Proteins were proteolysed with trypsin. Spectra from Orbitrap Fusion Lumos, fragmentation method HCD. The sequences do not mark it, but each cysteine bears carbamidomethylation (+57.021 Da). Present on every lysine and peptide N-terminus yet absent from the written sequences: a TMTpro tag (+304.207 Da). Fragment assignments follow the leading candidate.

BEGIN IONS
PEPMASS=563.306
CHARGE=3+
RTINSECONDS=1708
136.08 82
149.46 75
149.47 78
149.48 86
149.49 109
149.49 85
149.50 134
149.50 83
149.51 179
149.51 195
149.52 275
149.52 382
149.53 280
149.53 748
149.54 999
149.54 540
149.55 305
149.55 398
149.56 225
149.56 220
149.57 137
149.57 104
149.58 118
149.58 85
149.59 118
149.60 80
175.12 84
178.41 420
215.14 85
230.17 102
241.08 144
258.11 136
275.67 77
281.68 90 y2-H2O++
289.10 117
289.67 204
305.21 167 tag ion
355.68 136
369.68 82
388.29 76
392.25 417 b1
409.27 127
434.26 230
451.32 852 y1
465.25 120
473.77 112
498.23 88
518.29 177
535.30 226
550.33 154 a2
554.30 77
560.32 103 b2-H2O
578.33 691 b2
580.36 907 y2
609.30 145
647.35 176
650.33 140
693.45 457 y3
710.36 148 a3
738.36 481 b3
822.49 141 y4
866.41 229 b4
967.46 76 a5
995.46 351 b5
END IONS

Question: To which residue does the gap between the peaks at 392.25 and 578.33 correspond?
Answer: Spacing 186.08 -> tryptophan (W), residue mass 186.08.

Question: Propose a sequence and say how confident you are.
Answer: SWCQELEK
Conf.: 0.99

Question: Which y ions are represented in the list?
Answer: y1, y2, y3 and y4.

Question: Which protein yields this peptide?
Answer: Centrosome-associated protein CEP250 (CEP250, Q9BV73), residues 68 to 75.